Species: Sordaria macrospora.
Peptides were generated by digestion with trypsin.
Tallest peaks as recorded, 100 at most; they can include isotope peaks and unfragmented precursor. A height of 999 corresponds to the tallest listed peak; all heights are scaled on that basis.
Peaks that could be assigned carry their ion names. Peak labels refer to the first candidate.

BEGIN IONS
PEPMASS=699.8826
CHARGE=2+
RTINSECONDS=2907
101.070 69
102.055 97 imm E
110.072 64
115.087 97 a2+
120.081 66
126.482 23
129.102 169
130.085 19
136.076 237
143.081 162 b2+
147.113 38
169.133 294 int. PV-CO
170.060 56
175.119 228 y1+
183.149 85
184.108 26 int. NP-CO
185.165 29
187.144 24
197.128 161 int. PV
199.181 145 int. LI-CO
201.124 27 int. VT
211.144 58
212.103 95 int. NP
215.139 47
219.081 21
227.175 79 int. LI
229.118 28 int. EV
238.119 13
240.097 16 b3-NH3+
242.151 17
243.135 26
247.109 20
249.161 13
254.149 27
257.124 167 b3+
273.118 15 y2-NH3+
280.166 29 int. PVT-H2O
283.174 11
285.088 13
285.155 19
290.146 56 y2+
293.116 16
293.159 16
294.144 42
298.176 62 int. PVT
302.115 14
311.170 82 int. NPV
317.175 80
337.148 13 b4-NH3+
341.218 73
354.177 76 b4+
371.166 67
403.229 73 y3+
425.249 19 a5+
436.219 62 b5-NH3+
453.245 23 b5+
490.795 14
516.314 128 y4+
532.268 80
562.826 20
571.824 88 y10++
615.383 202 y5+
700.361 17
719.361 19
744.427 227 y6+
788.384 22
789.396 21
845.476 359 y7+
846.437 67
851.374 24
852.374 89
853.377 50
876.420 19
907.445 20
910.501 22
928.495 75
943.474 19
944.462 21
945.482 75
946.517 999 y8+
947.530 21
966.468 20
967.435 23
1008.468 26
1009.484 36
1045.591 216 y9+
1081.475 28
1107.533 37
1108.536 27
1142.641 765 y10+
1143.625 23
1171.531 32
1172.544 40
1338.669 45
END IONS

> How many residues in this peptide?
Length: 13 residues.

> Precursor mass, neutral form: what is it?
M = (m/z − 1.00728) × 2 = 1397.751 Da.

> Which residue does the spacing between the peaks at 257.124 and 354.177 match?
The interval measures 97.053 and matches proline (P), residue mass 97.053.

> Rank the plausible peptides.
AANPVTTEVLIDR [99%]

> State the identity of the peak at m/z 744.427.
m/z: 744.427 | Ion: y6+ | Description: the last 6 residues (EVLIDR), charge 1+

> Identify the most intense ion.
The peak at m/z 946.517 is assigned to y8+, which represents the last 8 residues (TTEVLIDR), charge 1+.

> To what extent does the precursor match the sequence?
Against the calculated m/z of 699.8830, the error is -0.6 ppm.

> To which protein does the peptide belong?
Uncharacterized protein (SMACR_02451, A0A8S8ZND1), residues 220 to 232.